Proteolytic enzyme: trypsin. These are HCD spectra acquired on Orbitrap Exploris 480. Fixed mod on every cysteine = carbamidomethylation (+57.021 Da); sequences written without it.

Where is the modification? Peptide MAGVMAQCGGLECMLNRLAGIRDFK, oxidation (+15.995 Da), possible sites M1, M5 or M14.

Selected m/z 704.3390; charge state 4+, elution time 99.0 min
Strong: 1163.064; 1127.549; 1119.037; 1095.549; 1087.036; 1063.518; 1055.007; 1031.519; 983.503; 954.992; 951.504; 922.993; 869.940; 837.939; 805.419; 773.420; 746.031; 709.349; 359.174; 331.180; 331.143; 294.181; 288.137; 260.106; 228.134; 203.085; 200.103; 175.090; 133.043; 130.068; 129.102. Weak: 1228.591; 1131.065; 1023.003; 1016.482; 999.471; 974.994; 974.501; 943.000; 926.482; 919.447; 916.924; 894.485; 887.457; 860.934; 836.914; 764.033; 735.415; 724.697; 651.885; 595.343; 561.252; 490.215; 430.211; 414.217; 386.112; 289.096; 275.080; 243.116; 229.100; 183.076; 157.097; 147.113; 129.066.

M14, not M5, is consistent with y14++ at 869.940, y17++ at 983.503 and y18++ at 1063.518. b3 at 260.106, y17++ at 983.503 and y18++ at 1063.518 will fit M14 but will not fit M1. The residue carrying it is M14: MAGVMAQCGGLECM(ox)LNRLAGIRDFK.

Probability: 0.99
Explained peaks: y18++ = 1063.518; y17++ = 983.503; a2 = 175.090; b3 = 260.106; b2 = 203.085; y18-CH4SO++ = 1031.519; y17-CH4SO++ = 951.504; a4 = 331.180; y14++ = 869.940; y1-H2O = 129.102; b4 = 359.174; y13++ = 805.419; y14-CH4SO++ = 837.939; y16++ = 954.992; y2 = 294.181; internal AQ = 200.103; imm. C(cam) = 133.043; y13-CH4SO++ = 773.420; y16-CH4SO++ = 922.993; internal LN = 228.134; y19-NH3++ = 1119.037; internal MAQ = 331.143; y20++ = 1163.064; y19++ = 1127.549; internal GVM = 288.137; y18+++ = 709.349; y18-NH3++ = 1055.007; y19-CH4SO++ = 1095.549; y15++ = 926.482; b5 = 490.215; y20-CH4SO++ = 1131.065; internal VMAQ = 430.211; y11++ = 651.885; internal AG = 129.066; y6 = 735.415; y1 = 147.113; y17-NH3++ = 974.994; b6 = 561.252; y15-CH4SO++ = 894.485; y14-H2O++ = 860.934; y10++ = 595.343; internal CGG = 275.080; y21++ = 1228.591; internal QC = 289.096; internal GV = 157.097; y17-H2O++ = 974.501